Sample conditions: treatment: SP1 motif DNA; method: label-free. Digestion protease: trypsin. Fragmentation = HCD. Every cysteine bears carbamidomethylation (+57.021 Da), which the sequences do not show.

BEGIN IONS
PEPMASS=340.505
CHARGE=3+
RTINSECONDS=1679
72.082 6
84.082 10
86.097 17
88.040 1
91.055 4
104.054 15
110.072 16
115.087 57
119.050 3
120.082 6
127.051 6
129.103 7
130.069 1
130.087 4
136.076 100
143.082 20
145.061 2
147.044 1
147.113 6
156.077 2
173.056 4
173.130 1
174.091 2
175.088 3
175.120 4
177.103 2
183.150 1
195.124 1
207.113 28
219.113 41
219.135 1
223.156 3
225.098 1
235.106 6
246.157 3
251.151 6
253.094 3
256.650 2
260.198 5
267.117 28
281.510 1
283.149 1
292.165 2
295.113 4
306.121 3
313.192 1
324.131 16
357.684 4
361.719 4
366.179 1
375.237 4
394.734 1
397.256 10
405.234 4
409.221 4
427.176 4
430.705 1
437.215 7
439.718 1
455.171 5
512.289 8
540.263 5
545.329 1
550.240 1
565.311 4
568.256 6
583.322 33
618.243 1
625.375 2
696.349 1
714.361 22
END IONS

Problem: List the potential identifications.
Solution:
  AAYMADHLK (near certain)

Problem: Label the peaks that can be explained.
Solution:
84.082,imm. K-17
86.097,imm. L/I
88.040,imm. D
104.054,imm. M
110.072,imm. H
115.087,a2
129.103,y1-18
130.087,y1-17
136.076,imm. Y
143.082,b2
147.113,y1
223.156,internal HL-28
225.098,internal DH-28
251.151,internal HL
253.094,internal DH
260.198,y2
267.117,internal YM-28
292.165,y5^2+
295.113,internal YM
324.131,internal ADH
357.684,y6^2+
366.179,internal DHL
397.256,y3
430.705,y7-17^2+
437.215,internal ADHL
455.171,internal MADH
512.289,y4
565.311,y5-18
583.322,y5
696.349,y6-18
714.361,y6

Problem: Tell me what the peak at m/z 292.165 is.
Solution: Assignment for m/z 292.165: y5^2+, i.e. the last 5 residues (ADHLK), charge 2+.